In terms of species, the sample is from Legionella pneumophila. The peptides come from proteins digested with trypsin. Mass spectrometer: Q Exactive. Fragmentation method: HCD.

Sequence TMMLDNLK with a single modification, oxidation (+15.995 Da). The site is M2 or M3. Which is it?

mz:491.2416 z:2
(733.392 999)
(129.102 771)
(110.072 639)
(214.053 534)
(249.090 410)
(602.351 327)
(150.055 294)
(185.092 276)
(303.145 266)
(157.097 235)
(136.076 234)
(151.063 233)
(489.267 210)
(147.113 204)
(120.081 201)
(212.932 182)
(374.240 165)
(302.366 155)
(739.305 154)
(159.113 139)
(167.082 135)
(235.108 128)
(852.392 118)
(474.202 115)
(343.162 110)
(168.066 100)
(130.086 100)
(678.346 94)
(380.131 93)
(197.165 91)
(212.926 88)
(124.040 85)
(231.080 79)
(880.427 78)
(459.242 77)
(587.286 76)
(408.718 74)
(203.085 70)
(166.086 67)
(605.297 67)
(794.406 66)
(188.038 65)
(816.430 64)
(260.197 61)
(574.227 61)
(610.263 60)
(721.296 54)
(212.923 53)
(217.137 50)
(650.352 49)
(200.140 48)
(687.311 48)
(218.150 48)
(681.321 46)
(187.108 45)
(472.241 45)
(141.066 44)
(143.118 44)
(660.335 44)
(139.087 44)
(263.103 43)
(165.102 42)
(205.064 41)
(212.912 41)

Fits M2, not M3: b2 at 249.090 and y6 at 733.392. M2 is the modified position, so the peptide reads TM(+15.99)MLDNLK.

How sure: near certain
What each peak is:
mz,ion
147.113,y1
260.197,y2
374.240,y3
489.267,y4
602.351,y5
733.392,y6
880.427,y7
249.090,b2
380.131,b3
129.102,y1-H2O
130.086,y1-NH3
472.241,y4-NH3
816.430,y7-CH4SO
185.092,b2-CH4SO
231.080,b2-H2O
459.242,precursor-CH4SO^2
343.162,internal-LDN
474.202,internal-MLDN